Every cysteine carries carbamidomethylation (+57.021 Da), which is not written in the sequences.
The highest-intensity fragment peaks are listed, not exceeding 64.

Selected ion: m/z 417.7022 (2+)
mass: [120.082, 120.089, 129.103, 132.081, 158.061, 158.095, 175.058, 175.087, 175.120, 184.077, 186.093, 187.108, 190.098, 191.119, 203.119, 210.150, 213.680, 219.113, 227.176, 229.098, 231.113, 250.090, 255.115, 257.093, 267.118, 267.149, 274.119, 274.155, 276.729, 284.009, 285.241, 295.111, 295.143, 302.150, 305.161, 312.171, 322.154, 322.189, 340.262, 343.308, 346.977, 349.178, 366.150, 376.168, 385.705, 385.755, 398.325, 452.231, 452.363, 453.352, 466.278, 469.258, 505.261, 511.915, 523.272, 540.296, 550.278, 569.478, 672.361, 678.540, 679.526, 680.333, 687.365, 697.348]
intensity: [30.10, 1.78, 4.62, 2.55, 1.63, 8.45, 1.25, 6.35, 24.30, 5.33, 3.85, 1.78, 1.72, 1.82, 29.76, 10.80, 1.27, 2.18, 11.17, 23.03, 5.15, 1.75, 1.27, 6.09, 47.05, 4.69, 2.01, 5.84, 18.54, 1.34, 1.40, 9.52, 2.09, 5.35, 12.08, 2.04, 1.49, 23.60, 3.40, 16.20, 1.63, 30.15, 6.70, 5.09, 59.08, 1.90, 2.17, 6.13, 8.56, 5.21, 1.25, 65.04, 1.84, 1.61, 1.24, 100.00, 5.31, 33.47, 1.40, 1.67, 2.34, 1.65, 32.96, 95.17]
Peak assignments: [(120.082, "imm F"), (158.095, "y1-NH3"), (175.120, "y1"), (191.119, "int(FA-CO)"), (219.113, "int(FA)"), (231.113, "b2-CH4SO"), (267.118, "a2"), (267.149, "int(FF-CO)"), (295.111, "b2"), (295.143, "int(FF)"), (302.150, "b3-CH4SO"), (305.161, "y2-NH3"), (322.189, "y2"), (366.150, "b3"), (385.705, "precursor-CH4SO^2"), (452.231, "y3-NH3"), (469.258, "y3"), (523.272, "y4-NH3"), (540.296, "y4"), (687.365, "y5")]
Peptide: M(ox)FAFFR
Match confidence: high, 99%
Also possible: nothing close
Mods: oxidation on M1
Error: +0.5 ppm
Explained intensity: 55%
Backbone bonds with an ion: 5 of 5
Source protein: Forkhead box protein P3 (FOXP3, Q9BZS1)
Measured neutral mass: 833.390 Da

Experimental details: Origin (species): Homo sapiens. Digestion protease: trypsin. These are HCD spectra.